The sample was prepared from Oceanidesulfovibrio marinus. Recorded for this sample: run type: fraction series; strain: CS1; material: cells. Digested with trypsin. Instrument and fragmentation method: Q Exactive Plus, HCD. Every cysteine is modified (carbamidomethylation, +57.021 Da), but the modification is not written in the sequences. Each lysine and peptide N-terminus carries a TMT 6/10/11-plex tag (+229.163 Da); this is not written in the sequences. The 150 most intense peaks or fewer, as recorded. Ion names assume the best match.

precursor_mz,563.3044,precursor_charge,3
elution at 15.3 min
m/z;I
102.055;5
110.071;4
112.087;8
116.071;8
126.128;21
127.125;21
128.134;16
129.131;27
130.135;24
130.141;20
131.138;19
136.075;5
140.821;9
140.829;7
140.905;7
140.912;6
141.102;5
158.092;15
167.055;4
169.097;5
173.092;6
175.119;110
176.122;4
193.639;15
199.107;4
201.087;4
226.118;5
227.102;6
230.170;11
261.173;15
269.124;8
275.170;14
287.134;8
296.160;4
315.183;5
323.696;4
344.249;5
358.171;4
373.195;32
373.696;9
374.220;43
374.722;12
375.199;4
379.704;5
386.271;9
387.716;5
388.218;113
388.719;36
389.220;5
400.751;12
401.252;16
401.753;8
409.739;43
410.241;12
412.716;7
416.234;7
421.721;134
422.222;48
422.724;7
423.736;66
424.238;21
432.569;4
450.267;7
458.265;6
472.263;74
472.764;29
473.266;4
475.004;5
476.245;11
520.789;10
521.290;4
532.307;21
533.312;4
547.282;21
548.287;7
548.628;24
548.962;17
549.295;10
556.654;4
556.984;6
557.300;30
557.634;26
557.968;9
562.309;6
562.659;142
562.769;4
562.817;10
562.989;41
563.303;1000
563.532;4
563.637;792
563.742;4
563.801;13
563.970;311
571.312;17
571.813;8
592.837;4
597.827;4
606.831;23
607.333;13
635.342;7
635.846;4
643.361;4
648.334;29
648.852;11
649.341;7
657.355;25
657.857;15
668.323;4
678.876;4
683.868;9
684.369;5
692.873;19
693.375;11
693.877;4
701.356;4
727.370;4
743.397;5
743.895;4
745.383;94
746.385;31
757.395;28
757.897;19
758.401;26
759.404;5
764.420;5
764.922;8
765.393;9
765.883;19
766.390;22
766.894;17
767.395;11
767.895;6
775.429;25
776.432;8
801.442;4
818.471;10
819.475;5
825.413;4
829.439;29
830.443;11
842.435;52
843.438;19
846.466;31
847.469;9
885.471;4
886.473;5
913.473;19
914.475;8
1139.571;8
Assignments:
102.06,immonium E
112.09,immonium R-NH3
126.13,reporter
127.13,reporter
128.13,reporter
129.13,reporter
130.14,reporter
130.14,reporter
131.14,reporter
136.08,immonium Y
141.10,internal-AP-CO
158.09,y(1)-NH3
169.10,internal-AP
173.09,internal-TA
175.12,y(1)
176.12,y(1) isotope
193.64,b(1)(2+)
199.11,internal-PT
201.09,internal-EA
227.10,internal-PE
230.17,tag ion
275.17,b(2)(2+)
287.13,y(2)-NH3
296.16,internal-PPT
315.18,b(3)-NH3(2+)
323.70,b(3)(2+)
358.17,y(3)-NH3
373.20,y(7)(2+)
373.70,y(7)(2+) isotope
375.20,y(3)
379.70,b(4)-NH3(2+)
386.27,b(1)
388.22,b(4)(2+)
388.72,b(4)(2+) isotope
389.22,b(4)(2+) 2nd isotope
412.72,y(8)-H2O(2+)
421.72,y(8)(2+)
422.22,y(8)(2+) isotope
422.72,y(8)(2+) 2nd isotope
423.74,b(5)(2+)
424.24,b(5)(2+) isotope
472.26,b(6)(2+)
472.76,b(6)(2+) isotope
473.27,b(6)(2+) 2nd isotope
476.25,y(4)
520.79,b(7)(2+)
521.29,b(7)(2+) isotope
532.31,b(2)-NH3
533.31,b(2)-NH3 isotope
547.28,y(5)
548.29,y(5) isotope
557.30,parent-H2O(3+)
557.63,parent-H2O(3+) isotope
557.97,parent-H2O(3+) 2nd isotope
563.30,parent(3+)
563.64,parent(3+) isotope
563.97,parent(3+) 2nd isotope
571.31,b(8)(2+)
571.81,b(8)(2+) isotope
597.83,b(9)-H2O(2+)
606.83,b(9)(2+)
607.33,b(9)(2+) isotope
648.33,y(6)
649.34,y(6) isotope
657.36,b(10)(2+)
657.86,b(10)(2+) isotope
683.87,b(11)-H2O(2+)
684.37,b(11)-H2O(2+) isotope
692.87,b(11)(2+)
693.38,b(11)(2+) isotope
693.88,b(11)(2+) 2nd isotope
727.37,y(7)-H2O
745.38,y(7)
746.39,y(7) isotope
757.40,b(12)(2+)
757.90,b(12)(2+) isotope
758.40,b(12)(2+) 2nd isotope
775.43,b(4)
776.43,b(4) isotope
818.47,a(5)
819.48,a(5) isotope
825.41,y(8)-NH3
829.44,b(5)-NH3
830.44,b(5)-NH3 isotope
842.44,y(8)
843.44,y(8) isotope
846.47,b(5)
847.47,b(5) isotope
913.47,y(9)
914.48,y(9) isotope
1139.57,y(11)
Possible sequences:
* RYPEAPPTATAER [very high, 99%]
PTMs: only the fixed ones
Chemical formula: C71[13C]4H119N20[15N]O23
Precursor mass error: +1.3 ppm
Backbone bonds with an ion: 12 of 12
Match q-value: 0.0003
Observed mass: 1686.891 Da
Order not fixed by the main ion series: none